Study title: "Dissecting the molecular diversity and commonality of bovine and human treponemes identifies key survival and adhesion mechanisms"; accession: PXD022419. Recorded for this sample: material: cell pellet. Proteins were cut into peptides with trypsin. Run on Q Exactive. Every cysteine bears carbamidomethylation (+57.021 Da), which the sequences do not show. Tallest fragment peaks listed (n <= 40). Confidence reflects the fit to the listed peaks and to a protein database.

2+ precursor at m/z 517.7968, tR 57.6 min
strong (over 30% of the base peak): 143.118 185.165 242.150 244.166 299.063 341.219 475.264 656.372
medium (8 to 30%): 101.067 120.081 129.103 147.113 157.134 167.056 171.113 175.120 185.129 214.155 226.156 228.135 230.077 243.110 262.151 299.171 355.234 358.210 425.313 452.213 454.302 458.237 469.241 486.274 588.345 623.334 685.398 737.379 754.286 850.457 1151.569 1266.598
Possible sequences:
1. LALNGIMFR, 0.90
Mods: none; Formula: C47H79N13O11S; Mass error: +4.6 ppm; Explained intensity: 15%; Bond coverage: 4 of 8; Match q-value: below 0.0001; Order not shown by the fragments: L1-A2, G5-F8
Peaks accounted for:
mz,ion
175.120,y(1)
623.334,y(5)
737.379,y(6)
850.457,y(7)
185.129,b(2)
157.134,a(2)
120.081,immonium F
Another precursor seems to contribute: VLQLLNDVGIQNPK (3+), giving y(1) 147.113, y(2) 244.166, b(3) 341.219, y(3) 358.210, b(4) 454.302, y(6) 656.372